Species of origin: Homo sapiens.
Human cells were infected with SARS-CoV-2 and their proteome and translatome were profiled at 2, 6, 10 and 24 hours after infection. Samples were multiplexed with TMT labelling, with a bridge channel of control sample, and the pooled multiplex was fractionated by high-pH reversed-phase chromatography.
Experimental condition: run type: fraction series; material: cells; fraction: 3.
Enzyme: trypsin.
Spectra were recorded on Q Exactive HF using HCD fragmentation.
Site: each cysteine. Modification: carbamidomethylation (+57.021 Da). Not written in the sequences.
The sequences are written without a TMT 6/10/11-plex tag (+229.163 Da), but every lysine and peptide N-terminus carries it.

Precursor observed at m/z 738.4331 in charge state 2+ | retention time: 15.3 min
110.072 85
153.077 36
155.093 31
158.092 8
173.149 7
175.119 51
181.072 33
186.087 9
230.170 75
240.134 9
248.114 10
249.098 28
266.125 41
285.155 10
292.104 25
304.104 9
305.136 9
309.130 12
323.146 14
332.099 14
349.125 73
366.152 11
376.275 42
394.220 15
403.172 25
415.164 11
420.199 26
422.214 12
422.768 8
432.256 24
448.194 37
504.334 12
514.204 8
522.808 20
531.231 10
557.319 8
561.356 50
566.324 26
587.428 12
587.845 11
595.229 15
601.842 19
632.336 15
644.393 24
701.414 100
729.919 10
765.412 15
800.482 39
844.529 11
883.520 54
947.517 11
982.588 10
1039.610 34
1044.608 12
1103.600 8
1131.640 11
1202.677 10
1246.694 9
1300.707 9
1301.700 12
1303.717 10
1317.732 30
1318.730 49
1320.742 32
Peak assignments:
m/z 175.119: y1 +R
m/z 432.256: y4 +SAV
m/z 632.336: y6 +AE
m/z 587.428: b1 +K
m/z 844.529: b3 +QE
m/z 1044.608: b5 +AE
m/z 522.808: b5++
m/z 1131.640: b6 +S
m/z 566.324: b6++
m/z 1202.677: b7 +A
m/z 601.842: b7++
m/z 158.092: y1-NH3
m/z 557.319: b6-H2O++
m/z 729.919: parent-NH3++
m/z 230.170: tag ion
Putative peptide: KQEAESAVR
How sure: 0.99
PTMs: only the fixed ones
Explained intensity: 21%
Source protein: DnaJ homolog subfamily C member 11 (DNAJC11, Q9NVH1)
Protein positions: 435-443
Measured neutral mass: 1474.852 Da
Order not shown by the fragments: Q2-E3, A4-E5